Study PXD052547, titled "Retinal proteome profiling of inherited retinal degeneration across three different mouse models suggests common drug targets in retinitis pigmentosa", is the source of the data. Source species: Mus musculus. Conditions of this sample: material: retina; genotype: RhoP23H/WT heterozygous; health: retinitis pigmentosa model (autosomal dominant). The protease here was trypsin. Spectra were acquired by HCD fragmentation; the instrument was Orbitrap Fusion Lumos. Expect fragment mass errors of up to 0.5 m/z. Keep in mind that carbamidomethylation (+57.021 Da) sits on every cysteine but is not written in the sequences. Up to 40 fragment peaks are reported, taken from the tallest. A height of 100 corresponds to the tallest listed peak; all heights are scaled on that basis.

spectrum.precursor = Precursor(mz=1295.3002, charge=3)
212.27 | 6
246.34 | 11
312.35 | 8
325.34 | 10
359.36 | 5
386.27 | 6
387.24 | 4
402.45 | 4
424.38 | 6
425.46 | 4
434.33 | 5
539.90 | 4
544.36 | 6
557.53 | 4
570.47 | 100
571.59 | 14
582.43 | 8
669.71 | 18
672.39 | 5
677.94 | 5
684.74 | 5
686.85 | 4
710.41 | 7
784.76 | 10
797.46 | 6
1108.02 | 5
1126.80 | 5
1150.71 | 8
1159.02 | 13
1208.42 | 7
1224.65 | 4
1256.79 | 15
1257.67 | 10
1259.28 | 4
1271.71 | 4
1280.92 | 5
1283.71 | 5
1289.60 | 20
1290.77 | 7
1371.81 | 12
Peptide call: QTRPVQSWLCDPDAMEQGDTPLTMLQSQVPNIVK selected as M+1
Confidence in the match: likely, 65%
Close rivals: QTRPVQSWLCDPDAMEQGDTPLTMLQSQ[Deamidated]VPNIVK - unlikely, 10%; QTRPVQSWLCDPDAMEQGDTPLTMLQ[Deamidated]SQVPNIVK - unlikely, 5%; other - unlikely, 20%
From protein: Cullin-associated NEDD8-dissociated protein 1 (Cand1, Q6ZQ38)
Location: 404-437
Observed mass: 3882.879 Da (M+1 peak)
Matched peaks (first sequence):
246.34: y2 +VK
359.36: y3 +I
570.47: y5 +PN
669.71: y6 +V
784.76: y14 2+
1150.71: y21 2+
1208.42: y22 2+ +D
386.27: b3 +QTR
582.43: b5 +PV
710.41: b6 +Q
1371.81: b11
1108.02: b19 2+
212.27: b2-H2O
1256.79: y11 or b10
571.59: y5 isotope